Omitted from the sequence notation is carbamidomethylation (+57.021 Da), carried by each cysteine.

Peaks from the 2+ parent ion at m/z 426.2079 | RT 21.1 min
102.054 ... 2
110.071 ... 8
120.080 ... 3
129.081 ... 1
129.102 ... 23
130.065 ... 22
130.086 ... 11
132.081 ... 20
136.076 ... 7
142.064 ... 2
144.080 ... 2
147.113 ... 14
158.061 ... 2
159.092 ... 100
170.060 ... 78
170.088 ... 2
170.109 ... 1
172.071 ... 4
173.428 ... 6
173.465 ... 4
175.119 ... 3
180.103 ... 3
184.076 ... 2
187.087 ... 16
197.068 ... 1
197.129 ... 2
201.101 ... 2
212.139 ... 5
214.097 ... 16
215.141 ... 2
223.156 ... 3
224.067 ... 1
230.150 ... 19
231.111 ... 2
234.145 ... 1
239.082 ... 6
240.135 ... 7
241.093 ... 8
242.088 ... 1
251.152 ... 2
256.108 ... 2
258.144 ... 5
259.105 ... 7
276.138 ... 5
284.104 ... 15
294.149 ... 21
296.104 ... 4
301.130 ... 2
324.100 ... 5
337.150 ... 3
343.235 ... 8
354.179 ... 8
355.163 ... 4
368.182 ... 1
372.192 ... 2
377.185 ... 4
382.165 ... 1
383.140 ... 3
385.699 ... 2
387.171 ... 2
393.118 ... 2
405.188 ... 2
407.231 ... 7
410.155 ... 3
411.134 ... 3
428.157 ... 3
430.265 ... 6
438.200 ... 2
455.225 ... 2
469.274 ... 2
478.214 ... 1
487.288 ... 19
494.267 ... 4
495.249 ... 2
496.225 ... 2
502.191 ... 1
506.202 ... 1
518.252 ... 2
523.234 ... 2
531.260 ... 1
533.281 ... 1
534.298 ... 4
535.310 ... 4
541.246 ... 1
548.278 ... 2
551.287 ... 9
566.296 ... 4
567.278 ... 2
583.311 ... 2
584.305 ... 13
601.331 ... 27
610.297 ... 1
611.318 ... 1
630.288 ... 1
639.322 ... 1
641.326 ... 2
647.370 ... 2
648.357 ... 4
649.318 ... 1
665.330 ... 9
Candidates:
  WNGSLM[+15.9949]K	50%
  WNGSIM[+15.9949]K	50%
Measured neutral mass: 850.401 Da
Fragment ions (best match): 129.102: y_1-H2O, 130.086: y_1-NH3, 147.113: y_1, 159.092: W immonium, 230.150: y_2-CH4SO, 240.135: int. GSL-H2O, 241.093: int. NGS-H2O, 258.144: int. GSL, 259.105: int. NGS, 276.138: y_2-H2O, 284.104: b_2-NH3, 294.149: y_2, 301.130: b_2, 343.235: y_3-CH4SO, 407.231: y_3, 428.157: b_4-NH3, 430.265: y_4-CH4SO, 487.288: y_5-CH4SO, 494.267: y_4, 533.281: y_5-H2O, 541.246: b_5-NH3, 551.287: y_5, 601.331: y_6-CH4SO, 665.330: y_6

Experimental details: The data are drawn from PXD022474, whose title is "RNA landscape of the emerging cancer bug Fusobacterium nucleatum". Species sampled: Fusobacterium nucleatum subsp. nucleatum ATCC 23726. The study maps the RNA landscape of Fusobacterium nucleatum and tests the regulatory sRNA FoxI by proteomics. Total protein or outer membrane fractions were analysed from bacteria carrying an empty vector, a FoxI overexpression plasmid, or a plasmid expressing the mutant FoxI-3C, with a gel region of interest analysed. Digested with trypsin. The measurements used Orbitrap Fusion as the mass spectrometer and HCD for fragmentation.